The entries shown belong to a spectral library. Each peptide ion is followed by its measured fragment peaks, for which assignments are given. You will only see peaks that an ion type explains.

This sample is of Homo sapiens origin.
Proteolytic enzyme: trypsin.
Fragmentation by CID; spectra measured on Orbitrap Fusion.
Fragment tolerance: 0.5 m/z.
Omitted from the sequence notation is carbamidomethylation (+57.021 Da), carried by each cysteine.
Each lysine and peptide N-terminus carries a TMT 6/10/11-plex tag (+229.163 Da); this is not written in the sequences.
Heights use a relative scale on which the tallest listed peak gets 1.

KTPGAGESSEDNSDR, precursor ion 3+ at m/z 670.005
294.2[0.08] b1²⁺,345.0[0.12] b2²⁺,474.3[0.14] y4-NH3
485.9[0.12] b6²⁺,491.2[0.55] y4,492.2[0.12] y4 isotope
550.5[0.27] b7²⁺,587.3[0.12] b1,593.9[0.15] b8²⁺
606.3[0.10] y5,637.4[1.00] b9²⁺,661.0[0.38] y13²⁺
664.3[0.30] precursor-H2O³⁺,688.5[0.09] b2,702.2[0.17] b10²⁺
759.3[0.88] b11²⁺,822.2[0.11] y7,908.7[0.20] b14-H2O²⁺
909.4[0.20] y8,910.5[0.10] y8 isotope,917.5[0.70] b14²⁺
1320.6[0.08] y13
Assignment confidence: secure, 99%

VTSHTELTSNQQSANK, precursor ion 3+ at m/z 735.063
376.3[0.15] y1,442.8[0.36] b6²⁺,490.3[0.59] y2
491.4[0.11] y2 isotope,499.3[0.28] b3-H2O or b7²⁺,540.9[0.26] b8-H2O²⁺
550.0[0.26] b8²⁺,561.3[0.39] y3,562.4[0.12] y3 isotope
648.4[0.88] y4,649.4[0.15] y4 isotope,650.5[0.19] b10²⁺
705.5[0.14] b11-H2O²⁺,714.6[0.90] b11²⁺,759.5[0.10] y5-NH3
776.5[0.33] y5,777.4[0.15] y5 isotope,778.6[1.00] b12²⁺
822.0[0.32] b13²⁺,848.6[0.44] b14-H2O²⁺,857.6[0.22] b14²⁺
884.5[0.10] b6,904.5[0.08] y6,905.7[0.17] b15-H2O²⁺
914.6[0.45] b15²⁺,997.6[0.09] b7,1018.5[0.09] y7
1098.7[0.09] b8,1105.6[0.19] y8,1206.7[0.09] y9
Assignment confidence: secure, 99%

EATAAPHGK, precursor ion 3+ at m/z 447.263
285.7[0.38] y3²⁺,334.3[0.51] y4²⁺,337.2[0.07] b5²⁺
359.2[0.03] b1,376.3[0.12] y1,377.1[0.03] y1 isotope
433.3[1.00] y2,434.2[0.24] y2 isotope,441.2[0.26] precursor-H2O³⁺
531.3[0.03] b3,570.4[0.32] y3,571.4[0.07] y3 isotope
584.3[0.04] b4-H2O,602.3[0.31] b4,603.3[0.07] b4 isotope
667.4[0.09] y4,673.4[0.93] b5,674.4[0.25] b5 isotope
Assignment confidence: secure, 99%